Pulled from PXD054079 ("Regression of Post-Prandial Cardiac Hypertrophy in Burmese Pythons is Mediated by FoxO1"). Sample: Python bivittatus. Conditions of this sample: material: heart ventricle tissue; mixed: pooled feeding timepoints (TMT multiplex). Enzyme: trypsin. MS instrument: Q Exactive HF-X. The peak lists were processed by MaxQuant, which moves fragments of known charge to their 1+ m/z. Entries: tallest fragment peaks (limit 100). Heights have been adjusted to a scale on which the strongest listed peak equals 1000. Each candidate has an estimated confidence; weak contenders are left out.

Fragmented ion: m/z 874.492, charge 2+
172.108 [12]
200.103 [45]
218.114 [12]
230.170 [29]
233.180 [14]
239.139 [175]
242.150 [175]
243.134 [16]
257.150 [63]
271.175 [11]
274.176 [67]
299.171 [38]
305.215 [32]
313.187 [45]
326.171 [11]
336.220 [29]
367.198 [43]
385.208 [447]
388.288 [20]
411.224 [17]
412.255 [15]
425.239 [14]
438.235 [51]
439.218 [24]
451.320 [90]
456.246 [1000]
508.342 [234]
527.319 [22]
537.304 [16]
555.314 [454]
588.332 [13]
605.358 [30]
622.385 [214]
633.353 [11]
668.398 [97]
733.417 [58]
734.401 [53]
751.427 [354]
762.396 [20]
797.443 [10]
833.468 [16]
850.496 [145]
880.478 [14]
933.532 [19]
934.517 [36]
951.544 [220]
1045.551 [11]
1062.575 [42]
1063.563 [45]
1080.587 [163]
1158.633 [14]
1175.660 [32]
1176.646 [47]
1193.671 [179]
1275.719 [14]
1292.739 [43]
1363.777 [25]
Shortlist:
1. (ac)-TLQAVLETVENGK(tmtpro) [99%]
Modified residues: acetylation on the N-terminus and a TMTpro tag on K13; Calculated monoisotopic mass: 1746.9688 Da; Backbone bonds with an ion: 11 of 12; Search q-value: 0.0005; From protein: Synembryn (RIC8A, A0A9F5MRS4); Position in protein: 2-14; Species: Python bivittatus; Precursor neutral mass: 1746.969 Da
Fragment ions: int QA-CO 172.108 | int QA 200.103 | b2-H2O 239.139 | int LQ 242.150 | int LE 243.134 | b2 257.150 | int QAV 299.171 | intact tag 305.215 | int LQA 313.187 | b3-H2O 367.198 | b3 385.208 | int LQAV 412.255 | b4-H2O 438.235 | b4-NH3 439.218 | y1 451.320 | b4 456.246 | y2 508.342 | a5 527.319 | b5-H2O 537.304 | b5 555.314 | y8-H2O²⁺ 588.332 | y3-NH3 605.358 | y3 622.385 | b6 668.398 | y4-H2O 733.417 | y4-NH3 734.401 | y4 751.427 | b7 797.443 | y5-NH3 833.468 | y5 850.496 | b8-H2O 880.478 | y6-H2O 933.532 | y6-NH3 934.517 | y6 951.544 | y7-H2O 1062.575 | y7-NH3 1063.563 | y7 1080.587 | y8-H2O 1175.660 | y8-NH3 1176.646 | y8 1193.671 | y9-NH3 1275.719 | y9 1292.739 | y10 1363.777